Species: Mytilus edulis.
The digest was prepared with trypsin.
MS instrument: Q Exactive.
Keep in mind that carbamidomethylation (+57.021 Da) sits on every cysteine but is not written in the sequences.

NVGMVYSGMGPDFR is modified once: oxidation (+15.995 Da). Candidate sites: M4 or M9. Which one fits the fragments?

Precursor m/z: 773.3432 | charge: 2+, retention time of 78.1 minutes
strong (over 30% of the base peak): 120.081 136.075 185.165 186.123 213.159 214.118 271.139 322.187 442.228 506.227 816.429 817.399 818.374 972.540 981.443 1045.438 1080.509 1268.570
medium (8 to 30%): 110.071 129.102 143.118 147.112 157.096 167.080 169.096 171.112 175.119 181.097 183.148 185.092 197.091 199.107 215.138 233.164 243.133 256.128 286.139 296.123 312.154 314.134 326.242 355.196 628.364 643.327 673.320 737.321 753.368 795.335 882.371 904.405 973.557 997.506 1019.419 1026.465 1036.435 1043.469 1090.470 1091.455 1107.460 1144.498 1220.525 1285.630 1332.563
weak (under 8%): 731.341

So it is M9: NVGMVYSGM[+15.9949]GPDFR. Putting the modification on M9 matches y8 at 882.371, y9 at 1045.438 and y10 at 1144.498; putting it on M4 does not.

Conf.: confident, 99%
Ions assigned: 214.118 [b2], 322.187 [y2], 271.139 [b3], 186.123 [a2], 981.443 [y9-64], 1268.570 [y12-64], 818.374 [y8-64], 1080.509 [y10-64], 1045.438 [y9], 136.075 [imm. Y], 120.081 [imm. F], 175.119 [y1], 1332.563 [y12], 882.371 [y8], 1144.498 [y10], 1091.455 [b11-18], 197.091 [b2-17], 731.341 [y7-64]
Probable co-eluting peptide: VLLEADSPVDPM[+15.9949]DK [z=2] - 147.112 [y1], 213.159 [b2], 326.242 [b3], 506.227 [y4], 904.405 [y8], 1090.470 [y10]